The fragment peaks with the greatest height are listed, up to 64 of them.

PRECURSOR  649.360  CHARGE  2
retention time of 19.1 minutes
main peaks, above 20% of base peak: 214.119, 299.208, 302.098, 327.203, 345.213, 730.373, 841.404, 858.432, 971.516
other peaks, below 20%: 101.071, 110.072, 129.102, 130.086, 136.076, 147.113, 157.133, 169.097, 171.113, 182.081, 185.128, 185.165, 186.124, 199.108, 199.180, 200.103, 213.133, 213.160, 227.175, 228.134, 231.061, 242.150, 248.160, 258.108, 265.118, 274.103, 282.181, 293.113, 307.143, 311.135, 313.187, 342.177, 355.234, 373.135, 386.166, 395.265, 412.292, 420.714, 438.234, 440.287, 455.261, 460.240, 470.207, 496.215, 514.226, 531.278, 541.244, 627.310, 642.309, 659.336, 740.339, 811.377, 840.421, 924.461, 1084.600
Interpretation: GGVIIQAQADPTK
Est. probability: 99%
Chemical formula: C56H96N16O19
Theoretical neutral mass: 1296.7038 Da
Explained intensity: 75%
Bond coverage: 10 of 12
Neutral mass: 1296.705 Da
Residues whose order the peaks leave open: G1-V3
Labelled peaks:
101.071 → immonium Q
129.102 → y1-H2O
130.086 → y1-NH3
147.113 → y1
171.113 → internal PT-CO
185.165 → internal VI-CO
186.124 → a3
199.108 → internal PT
199.180 → internal II-CO
200.103 → internal QA
213.160 → internal VI
214.119 → b3
227.175 → internal II
242.150 → internal IQ
248.160 → y2
299.208 → a4
313.187 → internal IQA
327.203 → b4
345.213 → y3
355.234 → internal IIQ
386.166 → internal AQAD
412.292 → a5
420.714 → y8-H2O²⁺
440.287 → b5
460.240 → y4
531.278 → y5
642.309 → y6-NH3
659.336 → y6
730.373 → y7
840.421 → y8-H2O
841.404 → y8-NH3
858.432 → y8
971.516 → y9
1084.600 → y10

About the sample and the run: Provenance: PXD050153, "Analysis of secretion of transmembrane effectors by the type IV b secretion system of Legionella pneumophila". The sample analysed here came from Legionella pneumophila. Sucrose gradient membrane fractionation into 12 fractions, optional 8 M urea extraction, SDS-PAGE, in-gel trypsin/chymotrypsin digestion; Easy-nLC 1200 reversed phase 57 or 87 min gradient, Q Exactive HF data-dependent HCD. Enzyme: trypsin. The fragments were produced by HCD.